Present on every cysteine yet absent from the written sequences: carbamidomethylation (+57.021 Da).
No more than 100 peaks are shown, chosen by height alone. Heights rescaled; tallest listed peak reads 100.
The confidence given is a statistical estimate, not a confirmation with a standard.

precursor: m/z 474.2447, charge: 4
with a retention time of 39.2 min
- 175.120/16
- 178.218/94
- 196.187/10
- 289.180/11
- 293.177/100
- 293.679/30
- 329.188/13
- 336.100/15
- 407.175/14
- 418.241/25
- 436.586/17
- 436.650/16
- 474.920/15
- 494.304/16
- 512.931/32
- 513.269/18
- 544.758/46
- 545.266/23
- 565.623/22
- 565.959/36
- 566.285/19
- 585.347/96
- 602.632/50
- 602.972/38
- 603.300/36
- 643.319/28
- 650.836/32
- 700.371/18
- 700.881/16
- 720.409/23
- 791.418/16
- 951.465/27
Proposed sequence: AQGTHVLVHCK[GG]MGVSR (99%)
Calculated mass: 1892.9462 Da
Precursor mass error: +1.9 ppm
Bond coverage: 9 of 15
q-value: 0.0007
Protein match: Protein phosphatase Slingshot homolog 3 (SSH3, Q8TE77)
Location: 404-419
Species: Homo sapiens
Fragment ions:
y1: 175.120
y4: 418.241
y12^3+: 512.931
y12^3+ M+1: 513.269
y8^2+: 544.758
y14^3+: 565.623
y14^3+ M+1: 565.959
y10^2+: 650.836
y11^2+: 700.371
y6: 791.418
y7: 951.465

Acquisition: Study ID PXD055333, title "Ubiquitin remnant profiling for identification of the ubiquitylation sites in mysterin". Sample origin: Homo sapiens. The sample: strain: HEK293T; material: cells; genotype: mysterin RING finger mutant (H4014N) overexpression; extract: K-ε-GG ubiquitin remnant peptide enrichment. Proteins were cut into peptides with trypsin. How were the spectra acquired? On Orbitrap Fusion Lumos, using HCD.